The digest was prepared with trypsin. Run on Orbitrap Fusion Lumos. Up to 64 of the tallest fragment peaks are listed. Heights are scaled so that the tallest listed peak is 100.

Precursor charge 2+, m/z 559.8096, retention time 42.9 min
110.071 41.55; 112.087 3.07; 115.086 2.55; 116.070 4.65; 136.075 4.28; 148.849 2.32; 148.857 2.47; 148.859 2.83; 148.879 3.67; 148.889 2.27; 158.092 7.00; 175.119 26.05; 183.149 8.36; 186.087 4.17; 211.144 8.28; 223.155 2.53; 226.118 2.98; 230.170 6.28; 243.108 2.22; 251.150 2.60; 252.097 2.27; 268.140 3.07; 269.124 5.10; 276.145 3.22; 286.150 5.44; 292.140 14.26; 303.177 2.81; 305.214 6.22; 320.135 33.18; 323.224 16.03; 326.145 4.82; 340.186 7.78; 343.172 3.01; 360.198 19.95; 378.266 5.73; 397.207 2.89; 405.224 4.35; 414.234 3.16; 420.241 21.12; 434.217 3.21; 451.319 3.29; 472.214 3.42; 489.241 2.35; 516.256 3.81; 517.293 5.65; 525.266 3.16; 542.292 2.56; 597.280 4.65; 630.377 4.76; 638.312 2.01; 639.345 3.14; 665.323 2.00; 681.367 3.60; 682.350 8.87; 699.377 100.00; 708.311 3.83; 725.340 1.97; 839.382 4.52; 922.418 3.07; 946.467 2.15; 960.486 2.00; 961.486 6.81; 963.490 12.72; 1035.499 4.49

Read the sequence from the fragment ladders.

The precursor sits at m/z 559.8096 with charge 2+, so the neutral mass is 1117.605 Da.

y ladder, starting at 19.018 for water plus a proton, read from the C-terminus:
y1 175.119: +156.101 = R
y2 303.177: +128.058 = Q
y3 360.198: +57.021 = G
y4 489.241: +129.043 = E
y6 699.377: +210.136 = possibly L/I + P
From the end of the y ladder to the whole peptide (MH+): 419.23 = D with the terminal +304.21

b series | from N-terminus | start H+ (1.007):
b1 420.241: +419.234 = D with the terminal +304.21
b2 517.293: +97.052 = P
b3 630.377: +113.084 = L/I

Assigned peptide [TMTpro]-DPLEGQR, theoretical mass 1117.605 Da. Telling L from I takes more than these masses.

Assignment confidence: almost certain, 99%
Peak assignments: y6 at 699.38 | y1 at 175.12 | b1 at 420.24 | y3 at 360.20 | y6-17 at 682.35 | internal PL-28 at 183.15 | internal PL at 211.14 | internal PLE at 340.19 | y1-17 at 158.09 | whole tag at 305.21 | b2 at 517.29 | y2-17 at 286.15 | b3 at 630.38 | internal GQ at 186.09 | y6-18 at 681.37 | y4-17 at 472.21 | internal PLEGQ at 525.27 | Imm-R-17 at 112.09 | y3-17 at 343.17 | internal PLEG at 397.21 | y2 at 303.18 | y4 at 489.24